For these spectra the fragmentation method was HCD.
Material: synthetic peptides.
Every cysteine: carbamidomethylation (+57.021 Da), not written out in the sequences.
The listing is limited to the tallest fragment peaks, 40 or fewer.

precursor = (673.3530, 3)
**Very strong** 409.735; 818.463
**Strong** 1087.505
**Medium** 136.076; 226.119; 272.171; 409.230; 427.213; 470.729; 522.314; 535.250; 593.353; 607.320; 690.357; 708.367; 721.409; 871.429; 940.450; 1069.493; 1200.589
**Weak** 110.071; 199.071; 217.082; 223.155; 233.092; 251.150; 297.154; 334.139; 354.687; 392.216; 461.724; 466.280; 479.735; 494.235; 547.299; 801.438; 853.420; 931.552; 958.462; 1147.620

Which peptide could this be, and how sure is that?
HLQDLTYSEIPQALHPR, very high, 99%

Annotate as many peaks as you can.
110.071 is immonium H, 136.076 is immonium Y, 199.071 is internal SE-H2O, 217.082 is internal SE, 223.155 is a2, 226.119 is internal PQ, 251.150 is b2, 272.171 is y2, 297.154 is internal PQA, 354.687 is b6(2+), 409.230 is y3, 409.735 is y7(2+), 427.213 is b7-H2O(2+), 466.280 is y8(2+), 470.729 is b8-H2O(2+), 479.735 is b8(2+), 494.235 is b4, 522.314 is y4, 535.250 is b9-H2O(2+), 547.299 is internal PQALH, 593.353 is y5, 607.320 is b5, 690.357 is b6-H2O, 708.367 is b6, 721.409 is y6, 801.438 is y7-NH3, 818.463 is y7, 853.420 is b7-H2O, 871.429 is b7, 931.552 is y8, 940.450 is b8-H2O, 958.462 is b8, 1069.493 is b9-H2O, 1087.505 is b9, 1147.620 is y10, 1200.589 is b10